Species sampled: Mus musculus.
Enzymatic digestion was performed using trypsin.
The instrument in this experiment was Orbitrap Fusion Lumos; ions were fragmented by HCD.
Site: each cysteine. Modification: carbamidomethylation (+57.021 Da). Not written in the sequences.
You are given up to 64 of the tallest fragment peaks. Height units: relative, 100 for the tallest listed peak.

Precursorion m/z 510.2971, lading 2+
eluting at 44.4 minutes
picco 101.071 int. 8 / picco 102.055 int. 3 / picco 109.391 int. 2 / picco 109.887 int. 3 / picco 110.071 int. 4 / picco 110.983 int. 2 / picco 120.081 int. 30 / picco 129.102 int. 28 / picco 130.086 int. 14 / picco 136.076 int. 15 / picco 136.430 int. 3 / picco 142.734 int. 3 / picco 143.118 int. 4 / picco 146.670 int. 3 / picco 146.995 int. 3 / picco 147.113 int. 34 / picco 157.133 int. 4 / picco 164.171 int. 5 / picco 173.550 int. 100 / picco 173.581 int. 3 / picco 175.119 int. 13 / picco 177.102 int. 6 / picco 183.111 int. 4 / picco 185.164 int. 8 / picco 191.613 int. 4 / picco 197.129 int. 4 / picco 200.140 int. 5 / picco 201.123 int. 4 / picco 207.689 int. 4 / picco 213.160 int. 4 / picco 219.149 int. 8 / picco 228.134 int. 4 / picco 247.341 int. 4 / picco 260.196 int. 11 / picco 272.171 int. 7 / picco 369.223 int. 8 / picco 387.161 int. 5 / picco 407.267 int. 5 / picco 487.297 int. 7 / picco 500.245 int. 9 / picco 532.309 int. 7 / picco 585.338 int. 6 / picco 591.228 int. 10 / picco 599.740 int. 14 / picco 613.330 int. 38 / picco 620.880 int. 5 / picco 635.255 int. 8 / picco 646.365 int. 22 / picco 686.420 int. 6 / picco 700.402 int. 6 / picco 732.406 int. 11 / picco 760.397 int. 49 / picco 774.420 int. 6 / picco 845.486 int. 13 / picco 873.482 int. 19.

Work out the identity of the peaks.
120.081 imm(F); 129.102 y1-H2O; 130.086 y1-NH3; 147.113 y1; 260.196 y2; 387.161 b3; 407.267 y3; 500.245 b4; 585.338 a5; 613.330 b5; 732.406 a6; 760.397 b6; 845.486 a7; 873.482 b7

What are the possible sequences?
RDDLLFLK (almost certain)

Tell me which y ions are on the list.
y1, y2 and y3.